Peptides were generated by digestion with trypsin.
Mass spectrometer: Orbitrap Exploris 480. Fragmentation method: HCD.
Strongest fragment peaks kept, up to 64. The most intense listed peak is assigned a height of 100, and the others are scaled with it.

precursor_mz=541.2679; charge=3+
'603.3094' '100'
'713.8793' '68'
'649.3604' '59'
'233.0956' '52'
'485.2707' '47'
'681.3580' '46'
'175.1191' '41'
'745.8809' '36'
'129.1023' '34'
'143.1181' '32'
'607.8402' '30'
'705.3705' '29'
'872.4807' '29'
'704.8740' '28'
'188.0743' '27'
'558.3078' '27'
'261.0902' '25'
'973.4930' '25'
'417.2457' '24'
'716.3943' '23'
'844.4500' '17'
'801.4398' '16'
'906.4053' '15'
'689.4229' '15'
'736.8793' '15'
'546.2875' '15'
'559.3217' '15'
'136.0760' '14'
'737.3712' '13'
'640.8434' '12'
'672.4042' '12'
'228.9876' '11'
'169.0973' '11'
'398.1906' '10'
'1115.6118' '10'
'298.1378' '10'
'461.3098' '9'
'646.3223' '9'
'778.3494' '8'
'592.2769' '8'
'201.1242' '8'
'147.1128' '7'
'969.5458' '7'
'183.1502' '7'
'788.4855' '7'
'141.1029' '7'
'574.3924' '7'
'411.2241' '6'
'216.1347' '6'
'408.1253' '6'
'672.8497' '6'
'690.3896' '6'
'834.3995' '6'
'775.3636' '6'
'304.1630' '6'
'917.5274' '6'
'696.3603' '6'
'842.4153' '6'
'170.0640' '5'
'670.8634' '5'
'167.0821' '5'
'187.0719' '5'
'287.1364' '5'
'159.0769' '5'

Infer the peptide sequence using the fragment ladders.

A precursor at m/z 541.2679 with charge 3+ means a neutral mass of 1620.782 Da.

With water plus a proton (19.018) as the starting point, the y ladder from the C-terminus reads:
y1 175.1191: +156.1013 = R
y2 304.1630: +129.0439 = E
y3 417.2457: +113.0827 = L/I
y4 546.2875: +129.0418 = E
y5 603.3094: +57.0219 = G
y6 716.3943: +113.0849 = L/I
y7 844.4500: +128.0557 = Q
y8 973.4930: +129.0430 = E
y9 1115.6118: +142.1188 = K(+14.02)
What remains between the final y ion and the whole peptide (MH+)? 506.18 = a stretch that the mass alone does not identify

b series from the N-terminal end, starting value H+ (1.007):
b2 261.0902: +260.0829 = possibly E + M (order not shown)
b3 408.1253: +147.0351 = M(+15.99)
b 778.3494: +370.2241 = a stretch that the mass alone does not identify
b 906.4053: +128.0559 = Q

Joining the ladders at b 408.1253 and y 1115.6118: 99.06 = V

What the steps support is [gap 260.0829]M(+15.99)VK(+14.02)EQLGELER; they leave the rest open. Any L could be I.

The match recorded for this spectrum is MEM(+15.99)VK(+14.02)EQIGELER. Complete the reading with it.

- ME: calculated 260.083, observed 260.0829
Peptide mass: 1620.785 Da (calculated).

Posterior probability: 90%
Assignments: 175.12 y1 | 304.16 y2 | 417.25 y3 | 546.29 y4 | 603.31 y5 | 716.39 y6 | 844.45 y7 | 973.49 y8 | 1115.61 y9 | 558.31 y9++ | 607.84 y10++ | 681.36 y11++ | 745.88 y12++ | 261.09 b2 | 408.13 b3 | 778.35 b6 | 906.41 b7 | 287.14 y2-NH3 | 649.36 y11-CH4SO++ | 672.85 y11-NH3++ | 713.88 y12-CH4SO++ | 736.88 y12-H2O++ | 737.37 y12-NH3++ | 233.10 a2 | 159.08 internal GE-CO | 187.07 internal GE